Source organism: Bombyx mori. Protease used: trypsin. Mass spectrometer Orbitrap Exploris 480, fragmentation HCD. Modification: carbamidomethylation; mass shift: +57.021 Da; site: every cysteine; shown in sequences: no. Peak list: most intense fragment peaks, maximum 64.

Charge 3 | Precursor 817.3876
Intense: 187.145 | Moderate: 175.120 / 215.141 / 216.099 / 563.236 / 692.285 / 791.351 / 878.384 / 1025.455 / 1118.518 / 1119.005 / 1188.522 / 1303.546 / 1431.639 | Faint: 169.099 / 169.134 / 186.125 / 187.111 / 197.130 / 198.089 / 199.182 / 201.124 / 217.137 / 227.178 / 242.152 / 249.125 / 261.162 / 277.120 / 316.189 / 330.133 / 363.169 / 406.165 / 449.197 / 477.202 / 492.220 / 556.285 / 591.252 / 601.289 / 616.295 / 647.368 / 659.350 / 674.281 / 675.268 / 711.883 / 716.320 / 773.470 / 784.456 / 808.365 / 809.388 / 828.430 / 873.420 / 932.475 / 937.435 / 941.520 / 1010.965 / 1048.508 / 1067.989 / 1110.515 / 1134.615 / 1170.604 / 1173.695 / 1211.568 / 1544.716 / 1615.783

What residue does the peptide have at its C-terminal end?
Arginine (R)

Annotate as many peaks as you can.
y1 at 175.120, y3 at 449.197, y4 at 563.236, y5 at 692.285, y6 at 791.351, y7 at 878.384, y8 at 1025.455, y9 at 1188.522, y10 at 1303.546, y11 at 1431.639, y11^2+ at 716.320, y12 at 1544.716, y13 at 1615.783, y15^2+ at 937.435, y16^2+ at 1010.965, y17^2+ at 1067.989, y18^2+ at 1118.518, b2 at 215.141, b3 at 316.189, y5-H2O at 674.281, b2-H2O at 197.130, a2 at 187.145, internal SV-H2O at 169.099, internal SV at 187.111, internal TN-H2O at 198.089, internal TN at 216.099, internal FE-CO at 249.125, internal FE at 277.120, internal EEA at 330.133, internal TNF at 363.169, internal FEE at 406.165, internal FEEA at 477.202

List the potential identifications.
1) TITNFEEAIKDYFSVENNCR (0.99)

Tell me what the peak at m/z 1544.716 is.
The ion observed at m/z 1544.716 is y12. It represents the last 12 residues (IKDYFSVENNCR), charge 1+.

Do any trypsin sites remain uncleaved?
1 found, after K10.